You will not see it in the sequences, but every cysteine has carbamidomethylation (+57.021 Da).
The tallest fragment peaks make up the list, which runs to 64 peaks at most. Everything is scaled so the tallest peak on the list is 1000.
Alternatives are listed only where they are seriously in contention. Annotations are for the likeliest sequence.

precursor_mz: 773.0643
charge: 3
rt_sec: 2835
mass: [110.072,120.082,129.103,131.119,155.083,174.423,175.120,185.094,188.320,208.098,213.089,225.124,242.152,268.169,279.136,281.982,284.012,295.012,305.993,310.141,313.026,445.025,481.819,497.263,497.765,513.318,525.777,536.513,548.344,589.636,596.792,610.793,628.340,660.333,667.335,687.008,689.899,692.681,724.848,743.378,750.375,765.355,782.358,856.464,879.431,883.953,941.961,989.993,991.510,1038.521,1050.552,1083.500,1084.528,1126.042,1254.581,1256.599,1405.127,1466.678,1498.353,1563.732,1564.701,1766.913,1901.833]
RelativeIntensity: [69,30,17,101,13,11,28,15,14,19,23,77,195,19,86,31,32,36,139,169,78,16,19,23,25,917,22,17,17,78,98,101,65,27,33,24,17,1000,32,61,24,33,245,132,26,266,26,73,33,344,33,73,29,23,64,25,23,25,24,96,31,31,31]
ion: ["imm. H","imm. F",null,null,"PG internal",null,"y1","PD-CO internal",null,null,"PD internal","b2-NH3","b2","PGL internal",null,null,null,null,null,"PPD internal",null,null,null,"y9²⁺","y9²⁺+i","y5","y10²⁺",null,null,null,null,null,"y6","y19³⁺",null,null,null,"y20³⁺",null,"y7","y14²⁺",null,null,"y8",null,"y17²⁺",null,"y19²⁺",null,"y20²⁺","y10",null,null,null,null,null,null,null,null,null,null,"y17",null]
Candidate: LQPPDPGLTSNFGHLDDPGLAR (0.99)
Modifications: none; Calculated monoisotopic mass: 2316.1499 Da; Cleavages seen: 11 of 21; Neutral mass: 2316.171 Da; Stretches of unproven order: L1-Q2, P4-D5, P6-L8, T9-F12, P18-A21

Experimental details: Sample: Homo sapiens. Which fragmentation method? HCD.